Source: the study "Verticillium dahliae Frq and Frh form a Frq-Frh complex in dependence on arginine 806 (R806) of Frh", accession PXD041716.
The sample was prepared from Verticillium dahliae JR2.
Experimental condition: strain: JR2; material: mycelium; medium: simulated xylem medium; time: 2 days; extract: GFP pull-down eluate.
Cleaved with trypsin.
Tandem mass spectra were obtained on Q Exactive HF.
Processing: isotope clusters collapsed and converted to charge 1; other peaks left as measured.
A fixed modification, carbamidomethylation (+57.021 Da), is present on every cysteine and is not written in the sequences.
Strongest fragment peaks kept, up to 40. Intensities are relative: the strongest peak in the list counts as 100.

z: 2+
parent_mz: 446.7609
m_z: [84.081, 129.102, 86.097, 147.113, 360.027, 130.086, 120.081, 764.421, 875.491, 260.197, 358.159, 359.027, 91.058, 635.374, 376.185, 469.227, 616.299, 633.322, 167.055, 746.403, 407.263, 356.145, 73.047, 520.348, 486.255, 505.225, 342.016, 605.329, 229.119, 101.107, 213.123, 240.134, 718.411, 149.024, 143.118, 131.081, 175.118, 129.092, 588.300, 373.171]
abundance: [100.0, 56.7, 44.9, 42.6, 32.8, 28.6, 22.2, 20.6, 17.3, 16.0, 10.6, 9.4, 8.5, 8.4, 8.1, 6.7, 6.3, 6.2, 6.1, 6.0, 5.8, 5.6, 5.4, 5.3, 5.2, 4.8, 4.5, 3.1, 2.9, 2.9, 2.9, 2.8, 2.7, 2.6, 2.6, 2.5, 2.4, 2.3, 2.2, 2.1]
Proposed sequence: KEDLFIK
Confidence: 99%
Modifications: none | Molecular formula: C42H69N9O12 | Calculated monoisotopic mass: 891.5066 Da | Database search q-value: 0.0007 | Protein's organism: Verticillium dahliae | Observed mass: 891.507 Da | Order not shown by the fragments: none
Fragment ions:
  84.08 K-NH3 immonium
  86.10 L/I immonium
  101.11 a1
  120.08 F immonium
  129.10 y1-H2O
  130.09 y1-NH3
  147.11 y1
  229.12 internal DL
  240.13 b2-H2O
  260.20 y2
  356.15 b3-NH3
  358.16 internal EDL
  373.17 b3
  376.19 internal DLF
  407.26 y3
  469.23 b4-NH3
  486.26 b4
  505.23 internal EDLF
  520.35 y4
  605.33 a5
  616.30 b5-NH3
  633.32 b5
  635.37 y5
  718.41 a6
  746.40 b6
  764.42 y6